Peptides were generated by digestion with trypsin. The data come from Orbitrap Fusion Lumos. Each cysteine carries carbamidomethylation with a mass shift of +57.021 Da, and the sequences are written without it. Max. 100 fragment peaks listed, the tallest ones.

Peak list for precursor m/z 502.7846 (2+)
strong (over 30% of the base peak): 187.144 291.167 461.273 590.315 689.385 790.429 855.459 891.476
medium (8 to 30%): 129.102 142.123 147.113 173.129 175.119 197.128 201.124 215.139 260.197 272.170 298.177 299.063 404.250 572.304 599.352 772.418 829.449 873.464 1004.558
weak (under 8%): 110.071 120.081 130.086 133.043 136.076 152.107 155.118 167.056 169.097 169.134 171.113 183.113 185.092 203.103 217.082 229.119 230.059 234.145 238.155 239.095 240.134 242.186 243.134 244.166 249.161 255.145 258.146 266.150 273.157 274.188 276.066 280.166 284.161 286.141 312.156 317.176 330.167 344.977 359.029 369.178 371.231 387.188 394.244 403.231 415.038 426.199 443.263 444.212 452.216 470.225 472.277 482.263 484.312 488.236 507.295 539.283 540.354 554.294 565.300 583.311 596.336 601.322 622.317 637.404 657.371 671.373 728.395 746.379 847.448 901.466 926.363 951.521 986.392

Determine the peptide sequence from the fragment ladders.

Precursor m/z = 502.7846, charge = 2+, neutral mass = 1003.555 Da.

y ions: C-terminus first, starting mass water plus a proton (19.018):
y1 147.113: +128.095 = K
y2 234.145: +87.032 = S
y3 291.167: +57.022 = G
y4 404.250: +113.083 = L/I
y5 461.273: +57.023 = G
y6 590.315: +129.042 = E
y7 689.385: +99.070 = V
y8 790.429: +101.044 = T
y9 891.476: +101.047 = T
From the last y ion up to MH+: 113.09 = L/I

The b series goes from the N-terminus, and its starting value is a proton (1.007):
b2 215.139: +214.132 = maybe L/I + T; order not shown
b? 601.322: +386.183 = a gap, not read here

Result: ITTVEGIGSK, 1003.555 Da (calculated). Caveat: nothing in these steps tells L from I.

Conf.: 0.99
Matched peaks:
* 129.10 = y1-H2O
* 130.09 = y1-NH3
* 147.11 = y1
* 171.11 = internal GI
* 173.13 = internal TV-CO
* 183.11 = internal TV-H2O
* 185.09 = internal TT-H2O
* 187.14 = a2
* 197.13 = b2-H2O
* 201.12 = internal TV
* 203.10 = internal TT
* 215.14 = b2
* 229.12 = internal VE
* 234.15 = y2
* 240.13 = internal IGS-H2O
* 258.15 = internal IGS
* 273.16 = y3-H2O
* 286.14 = internal VEG
* 291.17 = y3
* 298.18 = b3-H2O
* 312.16 = internal TVE-H2O
* 330.17 = internal TVE
* 387.19 = internal TVEG
* 404.25 = y4
* 443.26 = y5-H2O
* 461.27 = y5
* 572.30 = y6-H2O
* 583.31 = b6-H2O
* 590.32 = y6
* 601.32 = b6
* 671.37 = y7-H2O
* 689.39 = y7
* 772.42 = y8-H2O
* 790.43 = y8
* 873.46 = y9-H2O
* 891.48 = y9
* 1004.56 = parent